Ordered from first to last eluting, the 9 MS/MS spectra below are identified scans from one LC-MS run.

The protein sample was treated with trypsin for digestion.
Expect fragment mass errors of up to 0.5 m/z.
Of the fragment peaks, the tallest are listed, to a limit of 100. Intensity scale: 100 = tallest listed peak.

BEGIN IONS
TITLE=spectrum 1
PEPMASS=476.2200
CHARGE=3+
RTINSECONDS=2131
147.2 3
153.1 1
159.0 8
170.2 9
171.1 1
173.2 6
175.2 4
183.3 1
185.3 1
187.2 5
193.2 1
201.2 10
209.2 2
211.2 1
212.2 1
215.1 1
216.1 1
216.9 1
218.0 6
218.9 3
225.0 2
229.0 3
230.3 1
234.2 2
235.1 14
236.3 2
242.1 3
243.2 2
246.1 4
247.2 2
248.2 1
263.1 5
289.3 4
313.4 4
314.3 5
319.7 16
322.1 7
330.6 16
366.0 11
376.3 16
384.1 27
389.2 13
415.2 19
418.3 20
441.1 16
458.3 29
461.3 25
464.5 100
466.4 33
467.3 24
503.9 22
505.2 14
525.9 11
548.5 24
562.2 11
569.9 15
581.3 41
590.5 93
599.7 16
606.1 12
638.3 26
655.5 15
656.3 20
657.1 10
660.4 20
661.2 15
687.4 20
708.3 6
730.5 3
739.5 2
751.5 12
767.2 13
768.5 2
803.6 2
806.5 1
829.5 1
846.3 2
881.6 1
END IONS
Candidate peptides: {"TGFQM(+15.99)WLEENR": 0.90}
Mods: oxidation on M5 | Formula: C62H91N17O20S | Theoretical neutral mass: 1425.6347 Da | Precursor error: +2.4 ppm
Peak labels:
mz,ion
175.2,y1
289.3,y2
330.6,y5(2+)
384.1,b6(2+)
418.3,y3
441.1,b7(2+)
505.2,b8(2+)
569.9,b9(2+)
581.3,b5
660.4,y5
767.2,b6

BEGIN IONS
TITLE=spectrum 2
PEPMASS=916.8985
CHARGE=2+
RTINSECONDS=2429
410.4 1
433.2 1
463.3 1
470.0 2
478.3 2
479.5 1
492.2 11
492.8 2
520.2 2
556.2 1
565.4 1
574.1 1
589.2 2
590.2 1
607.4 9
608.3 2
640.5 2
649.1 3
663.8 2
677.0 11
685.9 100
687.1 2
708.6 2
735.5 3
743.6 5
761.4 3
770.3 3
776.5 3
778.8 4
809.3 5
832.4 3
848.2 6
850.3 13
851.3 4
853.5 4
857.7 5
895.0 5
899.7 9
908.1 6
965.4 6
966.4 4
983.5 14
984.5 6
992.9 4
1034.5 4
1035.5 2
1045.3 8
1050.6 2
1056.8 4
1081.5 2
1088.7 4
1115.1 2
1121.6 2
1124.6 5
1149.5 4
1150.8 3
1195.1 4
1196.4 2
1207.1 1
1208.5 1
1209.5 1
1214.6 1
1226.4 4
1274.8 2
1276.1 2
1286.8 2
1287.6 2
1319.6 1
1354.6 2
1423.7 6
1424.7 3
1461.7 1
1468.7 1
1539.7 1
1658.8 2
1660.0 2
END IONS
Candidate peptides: {"YLADGGSADTC(+57.02)DEFRR": 0.99}
Mods: carbamidomethylation on C11 | Formula: C75H113N23O29S | Theoretical neutral mass: 1831.7795 Da | Precursor error: +1.6 ppm
Peak labels:
mz,ion
478.3,y3
492.2,a5
607.4,y4
608.3,y4 M+1
677.0,y12-H2O(2+)
685.9,y12(2+)
735.5,b8
778.8,y14(2+)
832.4,b9-H2O
850.3,b9
851.3,b9 M+1
908.1,parent-H2O(2+)
965.4,y7-H2O
983.5,y7
984.5,y7 M+1
1081.5,y8-NH3
1226.4,b12

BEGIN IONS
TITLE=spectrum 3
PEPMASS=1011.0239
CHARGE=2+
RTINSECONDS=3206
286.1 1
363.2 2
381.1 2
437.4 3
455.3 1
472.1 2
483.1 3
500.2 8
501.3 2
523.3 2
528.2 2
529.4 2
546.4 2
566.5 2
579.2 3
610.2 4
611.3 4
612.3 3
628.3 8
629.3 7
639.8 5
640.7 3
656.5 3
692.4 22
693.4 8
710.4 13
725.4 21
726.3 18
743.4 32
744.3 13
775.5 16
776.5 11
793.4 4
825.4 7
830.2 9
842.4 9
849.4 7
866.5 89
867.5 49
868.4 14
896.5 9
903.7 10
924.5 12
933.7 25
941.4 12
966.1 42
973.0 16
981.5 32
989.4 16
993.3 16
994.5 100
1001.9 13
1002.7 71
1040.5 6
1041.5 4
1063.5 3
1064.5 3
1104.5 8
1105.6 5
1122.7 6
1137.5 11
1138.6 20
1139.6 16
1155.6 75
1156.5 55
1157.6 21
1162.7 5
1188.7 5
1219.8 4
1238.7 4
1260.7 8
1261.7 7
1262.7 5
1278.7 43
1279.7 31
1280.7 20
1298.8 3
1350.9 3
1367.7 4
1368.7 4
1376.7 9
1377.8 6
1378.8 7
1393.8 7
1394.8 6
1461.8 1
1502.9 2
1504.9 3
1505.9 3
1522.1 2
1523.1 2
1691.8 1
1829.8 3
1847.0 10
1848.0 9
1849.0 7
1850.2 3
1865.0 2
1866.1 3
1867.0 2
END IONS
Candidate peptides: {"NTFHKDVVVDLVC(+57.02)YRR": 0.99}
Mods: carbamidomethylation on C13 | Formula: C89H141N27O25S | Theoretical neutral mass: 2020.0313 Da | Precursor error: +1.0 ppm
Peak labels:
mz,ion
363.2,b3
483.1,b4-NH3
500.2,b4
501.3,b4 M+1
610.2,b5-H2O
611.3,b5-NH3
628.3,b5
639.8,y10(2+)
725.4,b6-H2O
743.4,b6
744.3,b6 M+1
825.4,b7-NH3
830.2,y13(2+)
842.4,b7
849.4,y6-NH3
866.5,y6
867.5,y6 M+1
903.7,y14(2+)
924.5,b8-NH3
941.4,b8
981.5,y7
1001.9,parent-H2O(2+)
1040.5,b9
1041.5,b9 M+1
1063.5,y8-NH3
1137.5,b10-H2O
1138.6,b10-NH3
1139.6,b10-NH3 M+1
1155.6,b10
1156.5,b10 M+1
1162.7,y9-NH3
1260.7,y10-H2O
1278.7,y10
1279.7,y10 M+1
1367.7,b12
1376.7,y11-NH3
1377.8,y11-NH3 M+1
1393.8,y11
1394.8,y11 M+1
1829.8,b15-NH3
1847.0,b15
1848.0,b15 M+1

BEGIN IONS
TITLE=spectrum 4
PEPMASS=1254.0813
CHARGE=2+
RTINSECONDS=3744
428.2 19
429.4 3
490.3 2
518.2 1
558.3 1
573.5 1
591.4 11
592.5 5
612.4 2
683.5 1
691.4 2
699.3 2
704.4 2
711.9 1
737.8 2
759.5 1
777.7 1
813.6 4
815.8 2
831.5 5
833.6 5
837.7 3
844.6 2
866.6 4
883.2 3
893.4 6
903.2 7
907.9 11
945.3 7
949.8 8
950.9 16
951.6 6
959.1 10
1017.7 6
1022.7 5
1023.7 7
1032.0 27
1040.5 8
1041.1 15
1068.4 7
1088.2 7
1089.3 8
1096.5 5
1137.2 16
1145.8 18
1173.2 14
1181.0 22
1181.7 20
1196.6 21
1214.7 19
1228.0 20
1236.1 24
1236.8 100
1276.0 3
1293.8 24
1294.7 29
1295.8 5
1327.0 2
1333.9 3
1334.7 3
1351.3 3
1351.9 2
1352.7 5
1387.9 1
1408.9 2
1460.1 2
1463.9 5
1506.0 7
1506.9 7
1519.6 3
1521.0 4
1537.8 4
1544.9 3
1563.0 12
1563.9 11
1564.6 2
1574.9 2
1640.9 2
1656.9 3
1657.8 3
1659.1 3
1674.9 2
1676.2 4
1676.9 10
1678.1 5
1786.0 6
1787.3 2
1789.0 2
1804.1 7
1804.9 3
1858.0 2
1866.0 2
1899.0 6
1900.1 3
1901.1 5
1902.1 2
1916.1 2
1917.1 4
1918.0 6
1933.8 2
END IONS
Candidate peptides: {"EWGYASHNGPDHWHELYPIAK": 0.99}
Mods: none | Formula: C117H155N31O32 | Theoretical neutral mass: 2506.1454 Da | Precursor error: +1.0 ppm
Peak labels:
mz,ion
428.2,y4
429.4,y4 M+1
591.4,y5
592.5,y5 M+1
813.6,b7-H2O
831.5,b7
833.6,y7
907.9,y15(2+)
945.3,b8
950.9,y16(2+)
959.1,b16(2+)
1040.5,b17(2+)
1089.3,b18(2+)
1145.8,b19(2+)
1196.6,b11-H2O
1214.7,b11
1293.8,y10
1408.9,y11
1506.0,y12
1506.9,y12 M+1
1519.6,b13-H2O
1537.8,b13
1544.9,y13-H2O
1563.0,y13
1563.9,y13 M+1
1656.9,b14-H2O
1674.9,b14
1676.9,y14
1899.0,b16-H2O
1900.1,b16-H2O M+1
1901.1,y16
1902.1,y16 M+1

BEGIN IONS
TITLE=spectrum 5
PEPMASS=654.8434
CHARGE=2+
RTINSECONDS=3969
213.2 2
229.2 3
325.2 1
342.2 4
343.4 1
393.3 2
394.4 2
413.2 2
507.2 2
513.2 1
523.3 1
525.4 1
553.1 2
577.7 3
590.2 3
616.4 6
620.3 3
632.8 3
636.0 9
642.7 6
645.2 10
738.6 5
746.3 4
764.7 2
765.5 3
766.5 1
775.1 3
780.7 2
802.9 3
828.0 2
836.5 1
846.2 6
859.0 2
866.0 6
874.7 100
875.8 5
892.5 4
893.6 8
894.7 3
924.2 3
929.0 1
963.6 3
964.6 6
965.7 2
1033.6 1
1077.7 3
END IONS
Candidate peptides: {"DLDVLHDSAPVK": 0.90}
Mods: none | Formula: C57H93N15O20 | Theoretical neutral mass: 1307.6721 Da | Precursor error: +0.1 ppm
Peak labels:
mz,ion
616.4,y6

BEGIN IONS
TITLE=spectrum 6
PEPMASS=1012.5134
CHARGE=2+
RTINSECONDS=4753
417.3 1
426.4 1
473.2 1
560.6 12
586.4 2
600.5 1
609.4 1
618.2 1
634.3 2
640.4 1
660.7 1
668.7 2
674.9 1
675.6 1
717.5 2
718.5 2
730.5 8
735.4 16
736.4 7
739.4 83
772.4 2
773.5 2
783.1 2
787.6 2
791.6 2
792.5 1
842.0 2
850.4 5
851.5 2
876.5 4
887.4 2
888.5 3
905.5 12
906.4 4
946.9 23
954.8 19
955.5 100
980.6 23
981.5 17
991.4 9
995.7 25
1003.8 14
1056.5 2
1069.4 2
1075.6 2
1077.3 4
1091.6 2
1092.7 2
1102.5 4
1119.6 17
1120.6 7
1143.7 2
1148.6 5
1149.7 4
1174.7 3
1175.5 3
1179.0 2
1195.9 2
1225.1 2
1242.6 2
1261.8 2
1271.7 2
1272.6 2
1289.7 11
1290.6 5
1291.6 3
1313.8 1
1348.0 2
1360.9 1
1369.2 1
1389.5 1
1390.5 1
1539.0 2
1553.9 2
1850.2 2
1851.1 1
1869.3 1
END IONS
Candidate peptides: {"DGFIDKNDLRDTFAALGR": 0.99}
Mods: none | Formula: C88H138N26O29 | Theoretical neutral mass: 2023.0123 Da | Precursor error: -0.0 ppm
Peak labels:
mz,ion
560.6,y10(2+)
717.5,y7-H2O
735.4,y7
736.4,y7 M+1
739.4,y13(2+)
850.4,y8
851.5,y8 M+1
887.4,b8-H2O
905.5,b8
906.4,b8 M+1
955.5,y17(2+)
1003.8,parent-H2O(2+)
1102.5,y10-NH3
1119.6,y10
1120.6,y10 M+1
1174.7,b10
1272.6,b11-NH3
1289.7,b11
1290.6,b11 M+1

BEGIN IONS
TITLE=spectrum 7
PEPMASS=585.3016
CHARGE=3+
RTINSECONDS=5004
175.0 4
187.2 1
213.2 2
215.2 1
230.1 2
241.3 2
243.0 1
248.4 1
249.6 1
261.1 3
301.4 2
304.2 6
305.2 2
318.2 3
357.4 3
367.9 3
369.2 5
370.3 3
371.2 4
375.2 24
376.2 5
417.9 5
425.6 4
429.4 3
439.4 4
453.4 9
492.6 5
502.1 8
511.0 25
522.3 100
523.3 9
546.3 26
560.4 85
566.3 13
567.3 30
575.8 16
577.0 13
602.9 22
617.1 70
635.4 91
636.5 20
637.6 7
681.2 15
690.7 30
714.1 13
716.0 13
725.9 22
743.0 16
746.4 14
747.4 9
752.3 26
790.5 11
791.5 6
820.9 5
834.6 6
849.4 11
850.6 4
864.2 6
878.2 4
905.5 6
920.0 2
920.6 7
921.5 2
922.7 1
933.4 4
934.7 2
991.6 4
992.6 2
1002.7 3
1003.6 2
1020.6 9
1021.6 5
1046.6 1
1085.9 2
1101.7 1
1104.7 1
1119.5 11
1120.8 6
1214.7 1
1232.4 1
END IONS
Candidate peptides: {"ATKEFWAADVIFAER": 0.99}
Mods: none | Formula: C82H120N20O23 | Theoretical neutral mass: 1752.8835 Da | Precursor error: -0.3 ppm
Peak labels:
mz,ion
175.0,y1
304.2,y2
318.2,y5(2+)
375.2,y3
376.2,y3 M+1
417.9,b7(2+)
453.4,b8(2+)
511.0,b9(2+)
522.3,y4
523.3,y4 M+1
560.4,b10(2+)
617.1,b11(2+)
635.4,y5
636.5,y5 M+1
690.7,b12(2+)
725.9,b13(2+)
746.4,b6-NH3
790.5,b14(2+)
834.6,b7
849.4,y7
905.5,b8
920.6,y8
921.5,y8 M+1
991.6,y9
992.6,y9 M+1
1020.6,b9
1021.6,b9 M+1
1119.5,b10

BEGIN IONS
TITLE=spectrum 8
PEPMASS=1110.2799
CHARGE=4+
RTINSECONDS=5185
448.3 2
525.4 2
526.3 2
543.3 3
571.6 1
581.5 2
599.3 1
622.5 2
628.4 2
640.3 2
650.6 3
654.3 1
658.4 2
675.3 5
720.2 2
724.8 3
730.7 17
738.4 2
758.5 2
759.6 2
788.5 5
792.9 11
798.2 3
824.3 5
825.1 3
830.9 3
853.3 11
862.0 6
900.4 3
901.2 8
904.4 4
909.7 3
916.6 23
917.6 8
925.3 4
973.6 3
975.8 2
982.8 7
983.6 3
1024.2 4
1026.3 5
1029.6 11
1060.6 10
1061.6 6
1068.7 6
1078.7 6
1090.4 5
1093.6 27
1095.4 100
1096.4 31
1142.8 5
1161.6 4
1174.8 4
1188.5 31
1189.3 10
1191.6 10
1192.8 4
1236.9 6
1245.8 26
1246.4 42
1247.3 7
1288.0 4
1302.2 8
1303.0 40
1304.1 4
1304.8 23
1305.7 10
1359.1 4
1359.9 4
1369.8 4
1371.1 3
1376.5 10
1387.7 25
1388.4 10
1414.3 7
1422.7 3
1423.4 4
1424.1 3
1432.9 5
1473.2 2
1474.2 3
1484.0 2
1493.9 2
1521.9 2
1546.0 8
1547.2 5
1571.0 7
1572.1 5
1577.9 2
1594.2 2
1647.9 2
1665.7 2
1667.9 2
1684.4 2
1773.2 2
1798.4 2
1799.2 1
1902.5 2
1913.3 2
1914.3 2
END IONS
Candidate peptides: {"QAIDDDC(+57.02)NQTGQM(+15.99)TAGLLDWPQGTFASQVTLEGDKVKVER": 0.90}
Mods: carbamidomethylation on C7 and oxidation on M13 | Formula: C187H297N53O68S2 | Theoretical neutral mass: 4437.0853 Da | Precursor error: +1.2 ppm
Peak labels:
mz,ion
543.3,b5
730.7,y20(3+)
758.5,y6
792.9,y21(3+)
1060.6,b9
1061.6,b9 M+1
1093.6,y30(3+)
1095.4,y20(2+)
1161.6,b10
1188.5,y21(2+)
1245.8,y22(2+)
1302.2,y23(2+)
1387.7,y25(2+)
1422.7,y26(2+)
1665.7,b15

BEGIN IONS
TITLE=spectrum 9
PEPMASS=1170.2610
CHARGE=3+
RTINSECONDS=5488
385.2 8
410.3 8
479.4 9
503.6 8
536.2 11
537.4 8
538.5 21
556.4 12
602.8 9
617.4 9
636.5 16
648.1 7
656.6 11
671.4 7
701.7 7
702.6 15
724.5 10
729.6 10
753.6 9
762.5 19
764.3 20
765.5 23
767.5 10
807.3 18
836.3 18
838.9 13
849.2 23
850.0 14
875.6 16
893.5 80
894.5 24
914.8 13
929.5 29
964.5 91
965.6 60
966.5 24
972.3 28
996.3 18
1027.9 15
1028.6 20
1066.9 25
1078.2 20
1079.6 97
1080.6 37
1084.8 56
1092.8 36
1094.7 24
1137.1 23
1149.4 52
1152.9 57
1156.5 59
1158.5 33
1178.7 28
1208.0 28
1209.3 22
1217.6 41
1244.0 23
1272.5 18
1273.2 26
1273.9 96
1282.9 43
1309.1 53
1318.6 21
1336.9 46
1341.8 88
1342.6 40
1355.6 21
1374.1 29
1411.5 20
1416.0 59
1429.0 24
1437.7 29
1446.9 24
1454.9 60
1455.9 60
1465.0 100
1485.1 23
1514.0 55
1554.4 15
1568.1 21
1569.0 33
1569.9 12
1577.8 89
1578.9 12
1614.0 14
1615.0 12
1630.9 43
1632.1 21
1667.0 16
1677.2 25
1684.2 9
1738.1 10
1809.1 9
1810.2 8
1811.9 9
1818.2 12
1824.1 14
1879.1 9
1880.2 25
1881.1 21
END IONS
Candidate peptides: {"EVKQGEEFEQKIGQPTLLLYVDAGAETMTQR": 0.99}
Mods: none | Formula: C153H246N40O52S | Theoretical neutral mass: 3507.7555 Da | Precursor error: +1.6 ppm
Peak labels:
mz,ion
602.8,b10(2+)
636.5,y5
648.1,b17(3+)
671.4,b6
765.5,y6
893.5,y8
894.5,y8 M+1
929.5,b8-H2O
964.5,y9
965.6,y9 M+1
1079.6,y10
1080.6,y10 M+1
1084.8,b19(2+)
1094.7,y29(3+)
1152.9,y21(2+)
1178.7,y11
1217.6,y22(2+)
1309.1,b23(2+)
1341.8,y12
1342.6,y12 M+1
1355.6,y24(2+)
1437.7,b26(2+) or y13-NH3
1454.9,y13
1455.9,y13 M+1
1568.1,y28-H2O(2+) or y14
1630.9,b14
1632.1,b14 M+1
1879.1,y17